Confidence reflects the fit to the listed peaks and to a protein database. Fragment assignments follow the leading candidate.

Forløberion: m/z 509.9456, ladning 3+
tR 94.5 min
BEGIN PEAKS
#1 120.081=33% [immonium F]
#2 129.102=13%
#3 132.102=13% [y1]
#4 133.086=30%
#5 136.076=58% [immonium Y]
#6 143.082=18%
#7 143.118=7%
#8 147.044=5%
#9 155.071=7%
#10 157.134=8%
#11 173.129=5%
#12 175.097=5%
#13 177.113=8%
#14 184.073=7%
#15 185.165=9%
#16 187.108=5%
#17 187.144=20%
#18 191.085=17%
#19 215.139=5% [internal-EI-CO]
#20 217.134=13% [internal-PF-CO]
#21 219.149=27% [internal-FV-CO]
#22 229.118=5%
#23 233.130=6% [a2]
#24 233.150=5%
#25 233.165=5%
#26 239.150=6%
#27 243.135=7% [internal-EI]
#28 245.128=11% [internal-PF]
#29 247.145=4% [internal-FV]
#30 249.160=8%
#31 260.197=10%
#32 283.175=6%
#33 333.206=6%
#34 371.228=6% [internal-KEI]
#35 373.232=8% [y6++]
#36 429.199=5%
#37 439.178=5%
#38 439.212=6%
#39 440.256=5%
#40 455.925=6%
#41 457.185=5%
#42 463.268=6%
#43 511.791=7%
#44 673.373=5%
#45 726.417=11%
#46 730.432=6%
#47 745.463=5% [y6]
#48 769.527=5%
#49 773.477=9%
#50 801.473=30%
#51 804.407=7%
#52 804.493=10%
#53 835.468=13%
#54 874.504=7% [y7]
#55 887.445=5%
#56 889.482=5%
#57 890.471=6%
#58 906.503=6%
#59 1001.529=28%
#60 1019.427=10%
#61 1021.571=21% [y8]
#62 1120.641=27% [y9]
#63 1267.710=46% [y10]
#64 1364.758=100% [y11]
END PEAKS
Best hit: YPFVFESRKEIL (99%)
Elemental formula: C74H110N16O19; Calculated mass: 1526.8133 Da; Precursor error: +1.1 ppm; Explained intensity: 49%; Bonds covered: 7 of 11; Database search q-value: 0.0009; Protein's organism: Homo sapiens; Residues the ladder does not order: S7-I11

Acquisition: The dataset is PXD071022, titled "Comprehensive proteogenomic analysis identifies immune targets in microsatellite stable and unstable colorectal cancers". Source organism: Homo sapiens. Sample details: material: primary tumor tissue (rectum); clinical group: rectum adenocarcinoma; extract: HLA class I peptides (W6/32 immunoprecipitation). Prep note: protease digestion skipped. Acquisition instrument: Orbitrap Ascend.